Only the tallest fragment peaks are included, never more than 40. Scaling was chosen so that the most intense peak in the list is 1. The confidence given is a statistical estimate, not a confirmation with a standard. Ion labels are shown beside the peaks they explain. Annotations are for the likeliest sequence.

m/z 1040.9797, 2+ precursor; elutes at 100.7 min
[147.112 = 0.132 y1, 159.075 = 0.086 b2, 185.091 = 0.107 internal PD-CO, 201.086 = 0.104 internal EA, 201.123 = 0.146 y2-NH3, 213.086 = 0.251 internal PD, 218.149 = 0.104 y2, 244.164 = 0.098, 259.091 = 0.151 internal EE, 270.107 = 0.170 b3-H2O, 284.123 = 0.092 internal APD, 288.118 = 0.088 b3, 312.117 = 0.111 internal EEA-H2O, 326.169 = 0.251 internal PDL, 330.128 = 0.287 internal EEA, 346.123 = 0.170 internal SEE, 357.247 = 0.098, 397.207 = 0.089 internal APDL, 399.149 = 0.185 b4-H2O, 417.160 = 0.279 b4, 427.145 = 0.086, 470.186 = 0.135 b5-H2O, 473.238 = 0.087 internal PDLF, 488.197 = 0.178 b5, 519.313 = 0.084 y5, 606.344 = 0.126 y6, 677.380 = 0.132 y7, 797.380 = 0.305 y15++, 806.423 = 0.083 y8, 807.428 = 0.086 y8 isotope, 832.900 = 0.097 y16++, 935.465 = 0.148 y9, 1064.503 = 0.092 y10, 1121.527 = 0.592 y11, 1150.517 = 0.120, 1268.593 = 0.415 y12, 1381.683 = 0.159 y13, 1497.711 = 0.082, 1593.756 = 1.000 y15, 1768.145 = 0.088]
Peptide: ASEEAPDLFGEEEASSTLAK, high, 99%
Mods: none
Formula: C88H137N21O37
Theoretical neutral mass: 2079.9484 Da
Matched intensity: 92%
Backbone bonds with an ion: 15 of 19
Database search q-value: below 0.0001
Neutral mass: 2079.945 Da
Stretches of unproven order: A1-S2, P6-D7, S16-L18

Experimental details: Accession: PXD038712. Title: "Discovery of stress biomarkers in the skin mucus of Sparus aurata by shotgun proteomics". The sample was prepared from Sparus aurata. The sample: material: skin mucus; treatment: hypoxia. Digested with trypsin. Data were collected on Q Exactive.